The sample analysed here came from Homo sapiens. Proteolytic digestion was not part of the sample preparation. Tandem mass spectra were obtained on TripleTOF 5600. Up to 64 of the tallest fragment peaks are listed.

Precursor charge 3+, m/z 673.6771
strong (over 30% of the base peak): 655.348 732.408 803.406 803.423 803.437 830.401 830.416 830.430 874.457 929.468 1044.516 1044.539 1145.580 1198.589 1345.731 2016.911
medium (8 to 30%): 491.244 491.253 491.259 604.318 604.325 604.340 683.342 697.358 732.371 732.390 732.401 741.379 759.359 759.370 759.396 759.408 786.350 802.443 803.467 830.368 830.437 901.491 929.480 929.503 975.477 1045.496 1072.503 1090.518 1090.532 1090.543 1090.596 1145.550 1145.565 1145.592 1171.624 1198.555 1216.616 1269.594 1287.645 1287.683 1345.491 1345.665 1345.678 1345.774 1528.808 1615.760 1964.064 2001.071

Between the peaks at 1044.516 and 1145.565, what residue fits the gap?
The gap equals 101.049 and corresponds to threonine (T), which has a residue mass of 101.048.

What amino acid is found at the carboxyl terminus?
K, lysine.

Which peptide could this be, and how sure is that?
  DLRSWTAVDTAAQISEQK | confident

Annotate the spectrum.
y4+ 491.24, y5+ 604.33, y6+ 732.39, b6-H2O+ 741.38, b6+ 759.37, y7+ 803.42, b7+ 830.42, y8+ 874.46, a8+ 901.49, b8+ 929.48, y9+ 975.48, b9+ 1044.52, y10-H2O+ 1072.50, y10+ 1090.54, b10+ 1145.57, y11-H2O+ 1171.62, b11-H2O+ 1198.59, b11+ 1216.62, b12-H2O+ 1269.59, b12+ 1287.65, b14+ 1528.81, b15+ 1615.76

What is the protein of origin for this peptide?
HLA class I histocompatibility antigen, alpha chain E (HLA-E, P13747), residues 150 to 167.